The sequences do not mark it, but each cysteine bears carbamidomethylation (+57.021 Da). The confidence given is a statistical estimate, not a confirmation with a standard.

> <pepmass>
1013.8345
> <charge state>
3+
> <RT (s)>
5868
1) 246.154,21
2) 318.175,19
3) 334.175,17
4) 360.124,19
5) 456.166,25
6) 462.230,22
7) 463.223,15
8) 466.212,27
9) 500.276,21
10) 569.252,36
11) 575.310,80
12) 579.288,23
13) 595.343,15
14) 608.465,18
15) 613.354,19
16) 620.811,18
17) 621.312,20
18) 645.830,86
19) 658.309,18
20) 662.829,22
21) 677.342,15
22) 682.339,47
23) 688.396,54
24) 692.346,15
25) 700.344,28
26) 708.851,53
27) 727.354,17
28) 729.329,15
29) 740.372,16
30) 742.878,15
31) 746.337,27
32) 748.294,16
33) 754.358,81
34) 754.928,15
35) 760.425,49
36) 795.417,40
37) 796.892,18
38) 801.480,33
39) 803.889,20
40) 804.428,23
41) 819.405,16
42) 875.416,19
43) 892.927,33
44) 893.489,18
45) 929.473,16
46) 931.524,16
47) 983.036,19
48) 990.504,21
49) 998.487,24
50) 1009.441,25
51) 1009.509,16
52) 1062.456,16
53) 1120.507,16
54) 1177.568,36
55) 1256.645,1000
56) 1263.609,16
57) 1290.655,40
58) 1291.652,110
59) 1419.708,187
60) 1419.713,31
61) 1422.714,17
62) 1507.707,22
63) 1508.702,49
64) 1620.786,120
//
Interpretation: IGLSELFDSTNLCGLYPDNELLLTDAR
Chance of being right: 0.99
Modifications: only the fixed ones
Error: -3.0 ppm
Share of listed intensity explained: 57%
Cleavages seen: 14 of 26
Measured neutral mass: 3038.482 Da
Ion assignments: y2 at 246.154, int. GLY at 334.175, y4 at 462.230, b5 at 500.276, int. PDNEL at 569.252, y5 at 575.310, b6-18 at 595.343, b6 at 613.354, int. PDNELL at 682.339, y6 at 688.396, b7 at 760.425, y14^2 at 795.417, y7 at 801.480, y15^2 at 875.416, b11 at 1177.568, y11 at 1256.645, b12 at 1290.655, y12 at 1419.713, b14 at 1507.707, b15 at 1620.786

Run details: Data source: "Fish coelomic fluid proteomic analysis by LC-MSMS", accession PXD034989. Proteins were proteolysed with trypsin. The instrument used was timsTOF Pro.